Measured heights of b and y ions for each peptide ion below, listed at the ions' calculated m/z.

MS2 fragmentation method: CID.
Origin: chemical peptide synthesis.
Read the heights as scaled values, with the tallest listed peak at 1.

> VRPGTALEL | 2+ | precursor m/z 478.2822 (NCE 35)
mz: 205.629, int: 0.001 b(4)^2 | mz: 256.153, int: 0.363 b(5)^2 | mz: 256.177, int: 0.363 b(2) | mz: 261.145, int: 0.075 y(2) | mz: 291.672, int: 0.005 b(6)^2 | mz: 348.214, int: 0.120 b(7)^2 | mz: 353.230, int: 0.001 b(3) | mz: 374.229, int: 0.031 y(3) |
mz: 412.735, int: 1.000 b(8)^2 | mz: 428.748, int: 0.004 y(8)^2 | mz: 445.266, int: 0.019 y(4) | mz: 511.299, int: 0.049 b(5) | mz: 546.313, int: 0.003 y(5) | mz: 582.336, int: 0.095 b(6) | mz: 603.335, int: 0.001 y(6) | mz: 695.420, int: 0.398 b(7) |
mz: 700.388, int: 0.556 y(7) | mz: 824.462, int: 0.312 b(8) | mz: 856.489, int: 0.003 y(8)

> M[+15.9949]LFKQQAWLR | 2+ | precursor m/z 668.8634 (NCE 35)
mz: 261.127, int: 0.118 b(2) | mz: 288.203, int: 0.085 y(2) | mz: 337.193, int: 0.002 y(5)^2 | mz: 396.707, int: 0.007 b(6)^2 | mz: 401.222, int: 0.012 y(6)^2 | mz: 408.195, int: 0.307 b(3) | mz: 432.226, int: 0.008 b(7)^2 | mz: 465.269, int: 0.111 y(7)^2 |
mz: 474.282, int: 0.220 y(3) | mz: 525.266, int: 0.030 b(8)^2 | mz: 536.290, int: 0.051 b(4) | mz: 538.804, int: 0.551 y(8)^2 | mz: 545.319, int: 0.268 y(4) | mz: 595.346, int: 0.116 y(9)^2 | mz: 673.378, int: 0.189 y(5) | mz: 792.407, int: 0.052 b(6) |
mz: 801.437, int: 1.000 y(6) | mz: 863.444, int: 0.076 b(7) | mz: 929.532, int: 0.551 y(7) | mz: 1049.524, int: 0.059 b(8) | mz: 1076.600, int: 0.368 y(8) | mz: 1162.608, int: 0.069 b(9) | mz: 1189.684, int: 0.035 y(9)

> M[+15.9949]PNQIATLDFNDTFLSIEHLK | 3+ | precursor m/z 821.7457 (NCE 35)
mz: 245.095, int: 0.029 b(2) | mz: 260.197, int: 0.029 y(2) | mz: 320.195, int: 0.003 y(5)^2 | mz: 359.138, int: 0.030 b(3) | mz: 363.711, int: 0.012 y(6)^2 | mz: 397.256, int: 0.106 y(3) | mz: 420.253, int: 0.019 y(7)^2 | mz: 487.197, int: 0.075 b(4) |
mz: 526.298, int: 0.228 y(4) | mz: 544.311, int: 0.147 y(9)^2 | mz: 600.281, int: 0.239 b(5) | mz: 639.382, int: 0.245 y(5) | mz: 658.846, int: 0.105 y(11)^2 | mz: 671.318, int: 0.244 b(6) | mz: 726.414, int: 0.756 y(6) | mz: 732.380, int: 0.367 y(12)^2 |
mz: 772.366, int: 0.238 b(7) | mz: 789.894, int: 0.272 y(13)^2 | mz: 839.499, int: 0.584 y(7) | mz: 846.436, int: 0.277 y(14)^2 | mz: 885.450, int: 0.190 b(8) | mz: 896.959, int: 0.511 y(15)^2 | mz: 932.478, int: 1.000 y(16)^2 | mz: 986.567, int: 0.395 y(8) |
mz: 989.020, int: 0.599 y(17)^2 | mz: 1000.477, int: 0.253 b(9) | mz: 1053.049, int: 0.290 y(18)^2 | mz: 1087.615, int: 0.260 y(9) | mz: 1102.520, int: 0.142 b(19)^2 | mz: 1147.545, int: 0.079 b(10) | mz: 1159.062, int: 0.209 b(20)^2 | mz: 1202.642, int: 0.139 y(10) |
mz: 1261.588, int: 0.020 b(11) | mz: 1316.684, int: 0.083 y(11) | mz: 1376.615, int: 0.044 b(12) | mz: 1463.753, int: 0.050 y(12) | mz: 1477.663, int: 0.033 b(13) | mz: 1578.780, int: 0.034 y(13) | mz: 1624.731, int: 0.015 b(14) | mz: 1691.864, int: 0.006 y(14) |
mz: 1824.847, int: 0.001 b(16) | mz: 1863.949, int: 0.003 y(16) | mz: 1937.931, int: 0.001 b(17) | mz: 1977.033, int: 0.001 y(17)

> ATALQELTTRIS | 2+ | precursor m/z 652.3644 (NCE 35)
mz: 219.134, int: 0.036 y(2) | mz: 244.129, int: 0.003 b(3) | mz: 345.711, int: 0.001 y(6)^2 | mz: 357.213, int: 0.013 b(4) | mz: 375.235, int: 0.036 y(3) | mz: 410.232, int: 0.001 y(7)^2 | mz: 474.261, int: 0.002 y(8)^2 | mz: 476.283, int: 0.042 y(4) |
mz: 485.272, int: 0.015 b(5) | mz: 543.301, int: 1.000 b(10)^2 | mz: 566.322, int: 0.004 y(10)^2 | mz: 577.330, int: 0.082 y(5) | mz: 599.843, int: 0.214 b(11)^2 | mz: 614.314, int: 0.018 b(6) | mz: 616.846, int: 0.003 y(11)^2 | mz: 690.414, int: 0.029 y(6) |
mz: 727.398, int: 0.037 b(7) | mz: 819.457, int: 0.040 y(7) | mz: 828.446, int: 0.028 b(8) | mz: 929.494, int: 0.020 b(9) | mz: 947.516, int: 0.033 y(8) | mz: 1060.600, int: 0.007 y(9) | mz: 1085.595, int: 0.246 b(10) | mz: 1131.637, int: 0.005 y(10) |
mz: 1198.679, int: 0.002 b(11)

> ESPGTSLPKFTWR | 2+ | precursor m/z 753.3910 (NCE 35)
mz: 217.082, int: 0.001 b(2) | mz: 314.135, int: 0.002 b(3) | mz: 361.198, int: 0.021 y(2) | mz: 371.156, int: 0.006 b(4) | mz: 417.735, int: 0.005 y(6)^2 | mz: 449.237, int: 0.001 b(9)^2 | mz: 462.246, int: 0.065 y(3) | mz: 472.204, int: 0.007 b(5) |
mz: 474.277, int: 0.015 y(7)^2 | mz: 559.236, int: 0.031 b(6) | mz: 568.317, int: 0.025 y(9)^2 | mz: 573.295, int: 0.003 b(11)^2 | mz: 596.827, int: 0.015 y(10)^2 | mz: 609.314, int: 0.070 y(4) | mz: 645.354, int: 1.000 y(11)^2 | mz: 666.335, int: 0.002 b(12)^2 |
mz: 672.320, int: 0.076 b(7) | mz: 688.870, int: 0.273 y(12)^2 | mz: 737.409, int: 0.058 y(5) | mz: 769.373, int: 0.002 b(8) | mz: 834.462, int: 0.675 y(6) | mz: 897.468, int: 0.004 b(9) | mz: 947.546, int: 0.096 y(7) | mz: 1034.578, int: 0.135 y(8) |
mz: 1044.536, int: 0.013 b(10) | mz: 1135.626, int: 0.023 y(9) | mz: 1145.584, int: 0.006 b(11) | mz: 1192.647, int: 0.032 y(10) | mz: 1289.700, int: 0.024 y(11) | mz: 1331.663, int: 0.010 b(12) | mz: 1376.732, int: 0.001 y(12)

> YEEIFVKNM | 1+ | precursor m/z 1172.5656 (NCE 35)
mz: 392.196, int: 0.263 y(3) | mz: 422.156, int: 0.255 b(3) | mz: 491.265, int: 0.200 y(4) | mz: 535.240, int: 0.179 b(4) | mz: 638.333, int: 0.290 y(5) | mz: 682.308, int: 0.337 b(5) | mz: 751.417, int: 0.163 y(6) | mz: 781.377, int: 0.855 b(6) |
mz: 880.460, int: 0.224 y(7) | mz: 909.472, int: 0.205 b(7) | mz: 1009.502, int: 0.021 y(8) | mz: 1023.515, int: 1.000 b(8)

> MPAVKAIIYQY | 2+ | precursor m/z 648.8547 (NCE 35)
mz: 182.081, int: 0.004 y(1) | mz: 229.101, int: 0.045 b(2) | mz: 264.154, int: 0.009 b(5)^2 | mz: 300.138, int: 0.111 b(3) | mz: 310.140, int: 0.226 y(2) | mz: 356.215, int: 0.005 b(7)^2 | mz: 399.206, int: 0.159 b(4) | mz: 412.757, int: 0.010 b(8)^2 |
mz: 473.203, int: 0.379 y(3) | mz: 494.288, int: 0.103 b(9)^2 | mz: 499.289, int: 0.012 y(8)^2 | mz: 527.301, int: 0.126 b(5) | mz: 534.808, int: 0.023 y(9)^2 | mz: 558.318, int: 0.677 b(10)^2 | mz: 583.334, int: 0.436 y(10)^2 | mz: 586.287, int: 0.169 y(4) |
mz: 598.338, int: 0.071 b(6) | mz: 699.371, int: 0.046 y(5) | mz: 711.422, int: 0.462 b(7) | mz: 770.408, int: 0.054 y(6) | mz: 824.506, int: 1.000 b(8) | mz: 898.503, int: 0.195 y(7) | mz: 987.570, int: 0.575 b(9) | mz: 997.572, int: 0.072 y(8) |
mz: 1068.609, int: 0.174 y(9) | mz: 1115.628, int: 0.148 b(10) | mz: 1165.662, int: 0.130 y(10)

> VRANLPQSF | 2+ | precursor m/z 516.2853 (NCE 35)
mz: 166.086, int: 0.060 y(1) | mz: 221.132, int: 0.001 b(4)^2 | mz: 253.118, int: 0.243 y(2) | mz: 256.177, int: 0.025 b(2) | mz: 326.200, int: 0.012 b(6)^2 | mz: 327.214, int: 0.007 b(3) | mz: 390.230, int: 0.061 b(7)^2 | mz: 433.746, int: 0.604 b(8)^2 |
mz: 441.257, int: 0.049 b(4) | mz: 466.751, int: 0.003 y(8)^2 | mz: 478.230, int: 0.770 y(4) | mz: 554.341, int: 1.000 b(5) | mz: 591.314, int: 0.036 y(5) | mz: 651.394, int: 0.028 b(6) | mz: 705.357, int: 0.004 y(6) | mz: 776.394, int: 0.039 y(7) |
mz: 779.452, int: 0.426 b(7) | mz: 866.484, int: 0.090 b(8) | mz: 932.495, int: 0.002 y(8)

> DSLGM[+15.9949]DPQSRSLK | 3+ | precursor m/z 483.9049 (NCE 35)
mz: 147.113, int: 0.002 y(1) | mz: 174.118, int: 0.001 y(3)^2 | mz: 203.066, int: 0.059 b(2) | mz: 252.169, int: 0.004 y(4)^2 | mz: 260.197, int: 0.001 y(2) | mz: 295.685, int: 0.003 y(5)^2 | mz: 316.150, int: 0.023 b(3) | mz: 347.229, int: 0.002 y(3) |
mz: 359.714, int: 0.001 y(6)^2 | mz: 373.172, int: 0.007 b(4) | mz: 408.240, int: 0.136 y(7)^2 | mz: 465.754, int: 0.041 y(8)^2 | mz: 503.330, int: 0.001 y(4) | mz: 520.207, int: 0.005 b(5) | mz: 539.271, int: 0.050 y(9)^2 | mz: 552.243, int: 0.003 b(10)^2 |
mz: 567.782, int: 1.000 y(10)^2 | mz: 590.362, int: 0.003 y(5) | mz: 595.759, int: 0.002 b(11)^2 | mz: 624.324, int: 0.617 y(11)^2 | mz: 635.234, int: 0.020 b(6) | mz: 652.301, int: 0.019 b(12)^2 | mz: 667.840, int: 0.014 y(12)^2 | mz: 718.421, int: 0.002 y(6) |
mz: 732.287, int: 0.002 b(7) | mz: 860.345, int: 0.001 b(8)

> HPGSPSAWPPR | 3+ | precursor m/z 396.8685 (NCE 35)
mz: 175.119, int: 0.041 y(1) | mz: 185.116, int: 0.156 y(3)^2 | mz: 190.090, int: 0.001 b(4)^2 | mz: 235.119, int: 0.042 b(2) | mz: 272.172, int: 0.040 y(2) | mz: 278.156, int: 0.286 y(4)^2 | mz: 282.132, int: 0.037 b(6)^2 | mz: 292.140, int: 0.013 b(3) |
mz: 313.674, int: 0.092 y(5)^2 | mz: 317.651, int: 0.072 b(7)^2 | mz: 357.190, int: 0.023 y(6)^2 | mz: 369.224, int: 1.000 y(3) | mz: 379.172, int: 0.333 b(4) | mz: 405.716, int: 0.019 y(7)^2 | mz: 410.690, int: 0.970 b(8)^2 | mz: 449.233, int: 0.009 y(8)^2 |
mz: 459.217, int: 0.040 b(9)^2 | mz: 477.743, int: 0.012 y(9)^2 | mz: 555.304, int: 0.203 y(4) | mz: 563.257, int: 0.092 b(6) | mz: 626.341, int: 0.030 y(5) | mz: 634.294, int: 0.389 b(7) | mz: 810.426, int: 0.002 y(7) | mz: 820.374, int: 0.045 b(8)

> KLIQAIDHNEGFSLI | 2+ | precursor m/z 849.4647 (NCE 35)
mz: 242.186, int: 0.005 b(2) | mz: 245.186, int: 0.006 y(2) | mz: 332.218, int: 0.014 y(3) | mz: 355.270, int: 0.035 b(3) | mz: 460.272, int: 0.016 b(8)^2 | mz: 479.286, int: 0.010 y(4) | mz: 483.329, int: 0.026 b(4) | mz: 516.243, int: 0.014 y(9)^2 |
mz: 517.293, int: 0.015 b(9)^2 | mz: 536.308, int: 0.034 y(5) | mz: 554.366, int: 0.048 b(5) | mz: 572.785, int: 0.028 y(10)^2 | mz: 581.814, int: 0.070 b(10)^2 | mz: 608.304, int: 0.014 y(11)^2 | mz: 610.325, int: 0.099 b(11)^2 | mz: 665.350, int: 0.044 y(6) |
mz: 667.450, int: 0.172 b(6) | mz: 672.333, int: 0.034 y(12)^2 | mz: 683.859, int: 0.550 b(12)^2 | mz: 727.375, int: 0.671 b(13)^2 | mz: 728.875, int: 0.051 y(13)^2 | mz: 779.393, int: 0.044 y(7) | mz: 782.477, int: 0.162 b(7) | mz: 783.917, int: 1.000 b(14)^2 |
mz: 785.417, int: 0.129 y(14)^2

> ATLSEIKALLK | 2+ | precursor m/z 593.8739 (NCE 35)
mz: 173.092, int: 0.025 b(2) | mz: 260.197, int: 0.095 y(2) | mz: 286.176, int: 0.012 b(3) | mz: 343.252, int: 0.006 y(6)^2 | mz: 372.219, int: 0.017 b(7)^2 | mz: 373.208, int: 0.090 b(4) | mz: 373.281, int: 0.090 y(3) | mz: 407.737, int: 0.017 b(8)^2 |
mz: 407.773, int: 0.017 y(7)^2 | mz: 444.318, int: 0.332 y(4) | mz: 451.289, int: 0.241 y(8)^2 | mz: 464.279, int: 0.051 b(9)^2 | mz: 502.251, int: 0.209 b(5) | mz: 507.832, int: 1.000 y(9)^2 | mz: 520.821, int: 0.077 b(10)^2 | mz: 558.355, int: 0.232 y(10)^2 |
mz: 572.413, int: 0.250 y(5) | mz: 615.335, int: 0.058 b(6) | mz: 685.497, int: 0.352 y(6) | mz: 743.430, int: 0.011 b(7) | mz: 814.467, int: 0.281 b(8) | mz: 814.540, int: 0.281 y(7) | mz: 901.572, int: 0.636 y(8) | mz: 927.551, int: 0.150 b(9) |
mz: 1014.656, int: 0.228 y(9) | mz: 1040.635, int: 0.283 b(10) | mz: 1115.703, int: 0.003 y(10)

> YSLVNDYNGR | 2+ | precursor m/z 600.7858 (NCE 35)
mz: 175.119, int: 0.003 y(1) | mz: 232.140, int: 0.034 y(2) | mz: 251.103, int: 0.055 b(2) | mz: 346.183, int: 0.386 y(3) | mz: 364.187, int: 0.129 b(3) | mz: 369.662, int: 0.003 y(6)^2 | mz: 419.196, int: 0.006 y(7)^2 | mz: 463.255, int: 0.205 b(4) |
mz: 475.738, int: 0.179 y(8)^2 | mz: 509.247, int: 0.189 y(4) | mz: 519.254, int: 0.023 y(9)^2 | mz: 577.298, int: 0.050 b(5) | mz: 624.274, int: 0.203 y(5) | mz: 692.325, int: 0.059 b(6) | mz: 738.317, int: 1.000 y(6) | mz: 837.385, int: 0.453 y(7) |
mz: 855.388, int: 0.024 b(7) | mz: 950.469, int: 0.233 y(8) | mz: 969.431, int: 0.016 b(8) | mz: 1026.453, int: 0.003 b(9) | mz: 1037.501, int: 0.046 y(9)

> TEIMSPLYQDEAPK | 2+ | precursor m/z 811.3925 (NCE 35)
mz: 231.098, int: 0.040 b(2) | mz: 244.166, int: 0.032 y(2) | mz: 315.203, int: 0.028 y(3) | mz: 344.182, int: 0.168 b(3) | mz: 425.701, int: 0.005 y(7)^2 | mz: 444.245, int: 0.026 y(4) | mz: 475.222, int: 0.076 b(4) | mz: 482.243, int: 0.002 y(8)^2 |
mz: 530.769, int: 0.035 y(9)^2 | mz: 559.272, int: 0.070 y(5) | mz: 562.254, int: 0.158 b(5) | mz: 574.285, int: 0.048 y(10)^2 | mz: 639.805, int: 0.022 y(11)^2 | mz: 659.307, int: 0.009 b(6) | mz: 687.331, int: 0.193 y(6) | mz: 696.347, int: 0.449 y(12)^2 |
mz: 760.869, int: 0.009 y(13)^2 | mz: 772.391, int: 0.054 b(7) | mz: 850.394, int: 0.115 y(7) | mz: 935.454, int: 0.052 b(8) | mz: 963.478, int: 0.032 y(8) | mz: 1060.531, int: 1.000 y(9) | mz: 1063.513, int: 0.043 b(9) | mz: 1147.563, int: 0.674 y(10) |
mz: 1178.540, int: 0.025 b(10) | mz: 1278.604, int: 0.267 y(11) | mz: 1307.582, int: 0.046 b(11) | mz: 1378.620, int: 0.159 b(12) | mz: 1391.688, int: 0.075 y(12) | mz: 1475.672, int: 0.021 b(13)